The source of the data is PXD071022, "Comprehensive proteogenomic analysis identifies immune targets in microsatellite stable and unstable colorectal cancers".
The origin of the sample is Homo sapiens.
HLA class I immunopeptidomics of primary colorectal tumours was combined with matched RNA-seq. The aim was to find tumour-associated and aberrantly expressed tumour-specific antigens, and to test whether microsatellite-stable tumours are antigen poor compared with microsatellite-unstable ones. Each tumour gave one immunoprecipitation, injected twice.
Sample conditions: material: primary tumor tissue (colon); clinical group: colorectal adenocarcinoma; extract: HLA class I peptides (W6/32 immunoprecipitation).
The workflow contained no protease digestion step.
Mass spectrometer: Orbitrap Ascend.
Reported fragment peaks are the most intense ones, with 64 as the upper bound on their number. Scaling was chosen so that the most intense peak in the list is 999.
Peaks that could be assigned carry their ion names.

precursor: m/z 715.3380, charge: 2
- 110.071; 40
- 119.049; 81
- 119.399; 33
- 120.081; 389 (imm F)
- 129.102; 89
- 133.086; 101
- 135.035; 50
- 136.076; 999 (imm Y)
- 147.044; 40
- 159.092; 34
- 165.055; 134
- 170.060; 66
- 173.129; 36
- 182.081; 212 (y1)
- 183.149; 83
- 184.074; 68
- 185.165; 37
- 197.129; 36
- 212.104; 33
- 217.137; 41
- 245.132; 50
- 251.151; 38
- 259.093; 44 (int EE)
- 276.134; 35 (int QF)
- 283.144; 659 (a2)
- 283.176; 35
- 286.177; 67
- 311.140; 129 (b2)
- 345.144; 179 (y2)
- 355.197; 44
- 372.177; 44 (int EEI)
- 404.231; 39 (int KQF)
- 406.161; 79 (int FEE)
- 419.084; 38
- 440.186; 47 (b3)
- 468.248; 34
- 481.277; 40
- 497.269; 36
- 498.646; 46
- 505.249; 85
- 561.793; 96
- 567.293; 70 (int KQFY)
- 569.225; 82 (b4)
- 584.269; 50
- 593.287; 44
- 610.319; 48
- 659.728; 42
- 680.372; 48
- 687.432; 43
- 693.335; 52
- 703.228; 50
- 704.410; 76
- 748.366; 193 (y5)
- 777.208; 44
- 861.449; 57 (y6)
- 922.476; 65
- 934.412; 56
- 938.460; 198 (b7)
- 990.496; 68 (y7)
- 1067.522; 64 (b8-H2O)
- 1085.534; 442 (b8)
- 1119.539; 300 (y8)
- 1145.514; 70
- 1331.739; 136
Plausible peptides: {"YFEEIKQFYY": "99%"}
Mods: none; Formula: C72H92N12O19; Calculated monoisotopic mass: 1428.6602 Da; Error: +0.9 ppm; Cleavages seen: 7 of 9; Protein match: Transcription elongation factor SPT6 (SUPT6H, Q7KZ85); Residues: 685-694; Protein's organism: Homo sapiens; Order taken from the database: Y1-F2, K6-Q7